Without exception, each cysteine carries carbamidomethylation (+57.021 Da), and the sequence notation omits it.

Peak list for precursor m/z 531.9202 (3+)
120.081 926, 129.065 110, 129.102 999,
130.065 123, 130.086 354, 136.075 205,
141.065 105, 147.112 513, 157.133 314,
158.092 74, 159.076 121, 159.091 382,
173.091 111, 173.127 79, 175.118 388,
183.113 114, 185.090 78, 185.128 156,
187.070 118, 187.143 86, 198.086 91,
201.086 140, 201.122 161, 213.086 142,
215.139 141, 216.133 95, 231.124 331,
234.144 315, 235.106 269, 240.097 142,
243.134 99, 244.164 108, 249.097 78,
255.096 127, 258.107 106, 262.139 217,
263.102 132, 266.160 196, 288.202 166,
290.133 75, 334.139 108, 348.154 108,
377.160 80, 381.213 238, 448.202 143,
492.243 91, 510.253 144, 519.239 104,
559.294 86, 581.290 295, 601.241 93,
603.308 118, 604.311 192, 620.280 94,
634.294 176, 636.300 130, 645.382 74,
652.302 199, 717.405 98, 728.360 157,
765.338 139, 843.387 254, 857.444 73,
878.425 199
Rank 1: KHPDSSVN[Deamidated]FAEFSK
Posterior probability: 99%
PTMs: deamidation on N8 | Formula: C71H104N18O24 | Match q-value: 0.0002 | Organism: Mus musculus | Residues whose order the peaks leave open: K1-H2, P3-S6
Ions assigned:
- 129.102: y1-H2O
- 120.081: imm F
- 147.112: y1
- 130.086: y1-NH3
- 234.144: y2
- 581.290: y5
- 843.387: y7
- 381.213: y3
- 652.302: b6
- 266.160: b2
- 634.294: b6-H2O
- 728.360: y6
- 510.253: y4
- 348.154: int. FAE
- 334.139: int. N[Deamidated]FA
- 216.133: y2-H2O
- 601.241: int. PDSSVN[Deamidated]
- 492.243: y4-H2O

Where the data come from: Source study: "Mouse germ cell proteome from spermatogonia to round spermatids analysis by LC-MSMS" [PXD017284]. Taxonomy: Mus musculus. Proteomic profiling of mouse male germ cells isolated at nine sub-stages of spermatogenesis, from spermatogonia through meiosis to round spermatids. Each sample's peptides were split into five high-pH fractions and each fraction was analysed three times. The sample: material: male germ cells; fraction: fraction 1. The protein sample was treated with trypsin for digestion. Instrument used: Q Exactive HF. Fragmentation used: HCD.